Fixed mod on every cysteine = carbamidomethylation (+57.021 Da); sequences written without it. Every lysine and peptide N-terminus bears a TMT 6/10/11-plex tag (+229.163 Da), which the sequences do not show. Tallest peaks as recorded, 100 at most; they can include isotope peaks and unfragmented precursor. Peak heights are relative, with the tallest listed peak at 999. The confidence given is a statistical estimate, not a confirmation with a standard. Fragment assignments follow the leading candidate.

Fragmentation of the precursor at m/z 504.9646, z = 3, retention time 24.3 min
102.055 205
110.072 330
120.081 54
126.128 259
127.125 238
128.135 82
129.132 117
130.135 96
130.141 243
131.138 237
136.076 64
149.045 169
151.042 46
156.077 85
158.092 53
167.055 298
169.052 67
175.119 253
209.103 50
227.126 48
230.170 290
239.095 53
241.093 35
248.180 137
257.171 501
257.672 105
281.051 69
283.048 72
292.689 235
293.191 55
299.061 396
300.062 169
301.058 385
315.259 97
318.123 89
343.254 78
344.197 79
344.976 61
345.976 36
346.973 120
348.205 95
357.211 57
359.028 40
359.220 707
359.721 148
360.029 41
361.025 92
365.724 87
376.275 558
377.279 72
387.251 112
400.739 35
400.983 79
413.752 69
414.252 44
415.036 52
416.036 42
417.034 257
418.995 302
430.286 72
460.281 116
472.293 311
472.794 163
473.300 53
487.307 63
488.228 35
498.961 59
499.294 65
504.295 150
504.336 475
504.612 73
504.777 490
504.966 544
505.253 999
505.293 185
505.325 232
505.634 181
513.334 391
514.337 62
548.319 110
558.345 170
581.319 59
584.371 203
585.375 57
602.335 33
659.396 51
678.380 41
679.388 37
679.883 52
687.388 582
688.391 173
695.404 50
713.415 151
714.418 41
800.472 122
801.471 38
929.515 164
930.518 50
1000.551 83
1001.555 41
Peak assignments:
mz,ion
687.388,b4
376.275,y1
504.966,precursor 3+
257.171,y2 2+
513.334,y2
110.072,immonium H
230.170,intact tag
126.128,tag reporter
130.141,tag reporter
127.125,tag reporter
131.138,tag reporter
292.689,y3 2+
102.055,immonium E
584.371,y3
688.391,b4 13C
558.345,b3
929.515,b6
713.415,y4
800.472,b5
129.132,tag reporter
257.672,y2 2+ 13C
315.259,a1
130.135,tag reporter
348.205,y4-H2O 2+
1000.551,b7
128.135,tag reporter
343.254,b1
377.279,y1 13C
430.286,b2
413.752,y5 2+
499.294,precursor-H2O 3+ 13C
514.337,y2 13C
498.961,precursor-H2O 3+
357.211,y4 2+
585.375,y3 13C
293.191,y3 2+ 13C
659.396,a4
695.404,y4-H2O
930.518,b6 13C
414.252,y5 2+ 13C
714.418,y4 13C
1001.555,b7 13C
801.471,b5 13C
Shortlist: {"LSQEIEAHK": 0.99}
Mods: only the fixed ones
Elemental formula: C61[13C]8H115N15[15N]2O20
Error: +0.4 ppm
Residues whose order the peaks leave open: none

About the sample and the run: The sample was taken from Oceanidesulfovibrio marinus. Sample conditions: run type: fraction series; strain: CS1; material: cells. Cleavage enzyme: trypsin. Instrument used: Q Exactive Plus. Fragmentation used: HCD.